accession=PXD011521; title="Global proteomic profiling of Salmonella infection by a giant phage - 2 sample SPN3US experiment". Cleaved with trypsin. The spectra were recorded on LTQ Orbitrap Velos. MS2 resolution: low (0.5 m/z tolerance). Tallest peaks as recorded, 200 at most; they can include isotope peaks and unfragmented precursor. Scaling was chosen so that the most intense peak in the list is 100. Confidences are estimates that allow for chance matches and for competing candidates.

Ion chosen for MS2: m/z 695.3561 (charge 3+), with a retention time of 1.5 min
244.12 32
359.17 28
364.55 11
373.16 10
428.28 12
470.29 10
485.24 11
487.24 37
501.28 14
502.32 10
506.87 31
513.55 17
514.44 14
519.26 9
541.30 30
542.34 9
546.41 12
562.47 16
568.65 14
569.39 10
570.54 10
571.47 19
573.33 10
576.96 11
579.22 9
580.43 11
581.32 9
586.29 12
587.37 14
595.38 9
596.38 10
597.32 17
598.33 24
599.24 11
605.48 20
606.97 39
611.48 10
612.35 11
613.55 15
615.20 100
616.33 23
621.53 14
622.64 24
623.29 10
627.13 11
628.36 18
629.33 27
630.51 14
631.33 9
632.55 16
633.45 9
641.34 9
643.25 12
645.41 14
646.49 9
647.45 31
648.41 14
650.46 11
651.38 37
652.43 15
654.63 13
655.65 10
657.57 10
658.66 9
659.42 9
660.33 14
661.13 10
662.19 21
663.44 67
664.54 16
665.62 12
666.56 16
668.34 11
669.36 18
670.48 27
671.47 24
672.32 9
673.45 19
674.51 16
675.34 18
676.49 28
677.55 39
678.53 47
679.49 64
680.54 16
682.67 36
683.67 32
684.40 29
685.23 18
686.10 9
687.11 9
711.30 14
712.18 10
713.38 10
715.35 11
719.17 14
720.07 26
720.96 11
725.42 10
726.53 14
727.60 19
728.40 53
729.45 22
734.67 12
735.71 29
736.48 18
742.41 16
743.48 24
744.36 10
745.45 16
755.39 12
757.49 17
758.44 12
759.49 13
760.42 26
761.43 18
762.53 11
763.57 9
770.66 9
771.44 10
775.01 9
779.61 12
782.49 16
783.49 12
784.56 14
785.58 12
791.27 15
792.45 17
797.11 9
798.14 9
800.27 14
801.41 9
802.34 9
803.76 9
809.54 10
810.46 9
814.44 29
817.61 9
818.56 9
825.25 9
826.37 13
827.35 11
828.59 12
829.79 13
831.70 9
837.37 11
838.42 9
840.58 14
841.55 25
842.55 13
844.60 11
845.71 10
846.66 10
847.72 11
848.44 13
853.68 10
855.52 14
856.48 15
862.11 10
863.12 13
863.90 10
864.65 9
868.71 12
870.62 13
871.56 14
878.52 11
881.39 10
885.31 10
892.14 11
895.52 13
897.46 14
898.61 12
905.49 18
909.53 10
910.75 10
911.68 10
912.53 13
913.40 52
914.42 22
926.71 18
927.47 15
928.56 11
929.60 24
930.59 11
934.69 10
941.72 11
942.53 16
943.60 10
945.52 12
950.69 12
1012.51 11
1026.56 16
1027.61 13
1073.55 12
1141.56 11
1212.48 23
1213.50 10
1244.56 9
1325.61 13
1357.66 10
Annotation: no ion series assigned
Best match: unidentified